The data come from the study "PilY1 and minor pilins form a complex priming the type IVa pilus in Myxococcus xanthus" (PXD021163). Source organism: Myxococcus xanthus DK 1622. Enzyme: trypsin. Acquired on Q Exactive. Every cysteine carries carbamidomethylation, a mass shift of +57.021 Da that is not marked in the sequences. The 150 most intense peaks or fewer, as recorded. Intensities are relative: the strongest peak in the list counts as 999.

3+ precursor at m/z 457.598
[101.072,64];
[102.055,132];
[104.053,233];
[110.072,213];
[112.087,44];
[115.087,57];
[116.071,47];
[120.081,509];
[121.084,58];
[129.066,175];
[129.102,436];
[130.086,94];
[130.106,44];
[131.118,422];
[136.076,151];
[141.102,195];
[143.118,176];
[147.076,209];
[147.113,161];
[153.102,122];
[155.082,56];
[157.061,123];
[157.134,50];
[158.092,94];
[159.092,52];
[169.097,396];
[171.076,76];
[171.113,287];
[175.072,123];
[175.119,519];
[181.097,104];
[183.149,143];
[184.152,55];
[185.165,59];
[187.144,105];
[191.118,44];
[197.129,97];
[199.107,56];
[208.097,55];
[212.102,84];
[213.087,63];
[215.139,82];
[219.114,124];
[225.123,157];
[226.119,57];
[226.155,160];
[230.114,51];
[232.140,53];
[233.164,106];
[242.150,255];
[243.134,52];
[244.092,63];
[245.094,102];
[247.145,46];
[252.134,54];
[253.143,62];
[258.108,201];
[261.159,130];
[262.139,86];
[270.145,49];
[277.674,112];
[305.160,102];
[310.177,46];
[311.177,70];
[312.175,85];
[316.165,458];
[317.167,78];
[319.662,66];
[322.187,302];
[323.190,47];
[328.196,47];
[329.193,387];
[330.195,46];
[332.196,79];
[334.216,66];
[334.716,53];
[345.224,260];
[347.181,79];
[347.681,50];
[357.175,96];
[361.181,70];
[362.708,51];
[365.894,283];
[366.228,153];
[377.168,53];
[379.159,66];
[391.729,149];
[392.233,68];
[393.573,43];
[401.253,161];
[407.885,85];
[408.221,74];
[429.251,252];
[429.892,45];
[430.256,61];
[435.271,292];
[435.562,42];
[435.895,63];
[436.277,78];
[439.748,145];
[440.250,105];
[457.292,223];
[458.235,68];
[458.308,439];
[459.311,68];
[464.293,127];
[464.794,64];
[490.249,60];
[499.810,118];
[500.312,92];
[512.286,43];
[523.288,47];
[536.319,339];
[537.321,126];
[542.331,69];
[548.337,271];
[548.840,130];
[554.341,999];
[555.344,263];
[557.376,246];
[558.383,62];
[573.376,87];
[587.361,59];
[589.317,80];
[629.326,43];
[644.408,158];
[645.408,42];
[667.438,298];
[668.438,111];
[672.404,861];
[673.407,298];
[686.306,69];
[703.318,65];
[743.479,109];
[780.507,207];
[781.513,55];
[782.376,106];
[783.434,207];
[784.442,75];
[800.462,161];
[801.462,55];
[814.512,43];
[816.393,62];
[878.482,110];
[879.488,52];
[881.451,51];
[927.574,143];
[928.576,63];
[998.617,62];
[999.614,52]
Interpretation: SSTPAFILPKPGR (prob. 99%)
PTMs: none; Cleavages seen: 10 of 12; Protein: Uncharacterized protein (MXAN_0584, Q1DES1); Location: 185-197; Protein's organism: Myxococcus xanthus; Neutral mass: 1369.772 Da; Order taken from the database: P9-K10
Fragment annotation:
112.087: immonium R-17
120.081: immonium F
121.084: immonium F M+1
147.076: a2
157.061: b2-18
158.092: y1-17
175.072: b2
175.119: y1
232.140: y2
252.134: internal TPA-18
258.108: b3-18
270.145: internal TPA
277.674: y5^2+
316.165: internal PAF
317.167: internal PAF M+1
329.193: y3
330.195: y3 M+1
332.196: internal AFI
334.216: y6^2+
334.716: y6^2+ M+1
365.894: y10^3+
366.228: y10^3+ M+1
429.251: internal PAFI
430.256: internal PAFI M+1
464.293: y8^2+
464.794: y8^2+ M+1
499.810: y9^2+
500.312: y9^2+ M+1
542.331: internal PAFIL
548.337: y10^2+
548.840: y10^2+ M+1
554.341: y5
555.344: y5 M+1
780.507: y7
781.513: y7 M+1
927.574: y8
928.576: y8 M+1
998.617: y9
999.614: y9 M+1
Probably co-isolated: LQDVLGLR [z=2] - b2 242.150, y3 345.224, b3 357.175, y4 458.308, y5 557.376, y6 672.404, y7 800.462